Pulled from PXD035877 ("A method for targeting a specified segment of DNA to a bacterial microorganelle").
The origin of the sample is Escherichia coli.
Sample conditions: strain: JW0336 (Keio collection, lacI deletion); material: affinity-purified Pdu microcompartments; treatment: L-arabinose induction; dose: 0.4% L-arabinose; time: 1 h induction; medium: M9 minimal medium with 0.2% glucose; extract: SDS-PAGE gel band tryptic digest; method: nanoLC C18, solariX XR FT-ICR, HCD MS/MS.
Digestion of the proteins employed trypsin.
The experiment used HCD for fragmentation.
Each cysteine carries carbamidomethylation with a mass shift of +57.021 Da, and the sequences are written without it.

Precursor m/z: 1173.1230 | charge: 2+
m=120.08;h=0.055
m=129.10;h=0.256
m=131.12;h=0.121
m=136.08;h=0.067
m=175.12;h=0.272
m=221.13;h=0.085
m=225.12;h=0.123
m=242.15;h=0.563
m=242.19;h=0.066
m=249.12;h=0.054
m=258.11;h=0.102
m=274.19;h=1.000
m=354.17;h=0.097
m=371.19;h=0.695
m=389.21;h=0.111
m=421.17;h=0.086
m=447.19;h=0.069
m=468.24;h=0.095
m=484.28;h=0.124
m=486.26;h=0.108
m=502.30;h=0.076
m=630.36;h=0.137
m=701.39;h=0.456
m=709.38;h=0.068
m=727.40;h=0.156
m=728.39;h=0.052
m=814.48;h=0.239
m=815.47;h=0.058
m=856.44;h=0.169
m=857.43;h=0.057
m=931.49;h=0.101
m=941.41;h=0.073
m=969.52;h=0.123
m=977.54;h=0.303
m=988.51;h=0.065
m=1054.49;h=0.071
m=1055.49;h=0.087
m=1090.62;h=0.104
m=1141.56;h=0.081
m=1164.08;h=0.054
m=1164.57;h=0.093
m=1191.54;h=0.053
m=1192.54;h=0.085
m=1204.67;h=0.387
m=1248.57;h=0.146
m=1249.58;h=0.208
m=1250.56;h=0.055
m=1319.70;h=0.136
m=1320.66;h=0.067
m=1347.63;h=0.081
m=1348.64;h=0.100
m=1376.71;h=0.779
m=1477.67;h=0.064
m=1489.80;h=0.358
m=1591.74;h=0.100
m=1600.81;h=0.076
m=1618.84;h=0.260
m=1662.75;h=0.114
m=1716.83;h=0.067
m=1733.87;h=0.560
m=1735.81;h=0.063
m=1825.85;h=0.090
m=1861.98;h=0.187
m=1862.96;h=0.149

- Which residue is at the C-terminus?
  Arginine [R].

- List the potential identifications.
  LQELKDELGDNLYIAQLDVR
Confidence: secure

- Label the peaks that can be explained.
  175.12 (y1), 274.19 (y2), 389.21 (y3), 502.30 (y4), 630.36 (y5), 701.39 (y6), 814.48 (y7), 977.54 (y8), 1090.62 (y9), 1204.67 (y10), 1319.70 (y11), 1376.71 (y12), 1489.80 (y13), 1618.84 (y14), 1733.87 (y15), 1861.98 (y16), 931.49 (y16++), 242.15 (b2), 371.19 (b3), 484.28 (b4), 727.40 (b6), 856.44 (b7), 969.52 (b8), 1141.56 (b10), 1716.83 (y15-NH3), 225.12 (b2-NH3), 354.17 (b3-NH3), 709.38 (b6-H2O), 242.19 (int LK), 258.11 (int QE), 486.26 (int ELKD), 136.08 (imm(Y))

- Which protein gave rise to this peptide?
  NADP-dependent 3-hydroxy acid dehydrogenase YdfG (ydfG, Q8X505), residues 37 to 56.

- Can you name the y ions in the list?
  y1, y2, y3, y4, y5, y6, y7, y8, y9, y10, y11, y12, y13, y14, y15 and y16.

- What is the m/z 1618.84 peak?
  m/z 1618.84, ion y14, the last 14 residues (ELGDNLYIAQLDVR), charge 1+.

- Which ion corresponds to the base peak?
  For m/z 274.19, the assignment is y2: the last 2 residues (VR), charge 1+.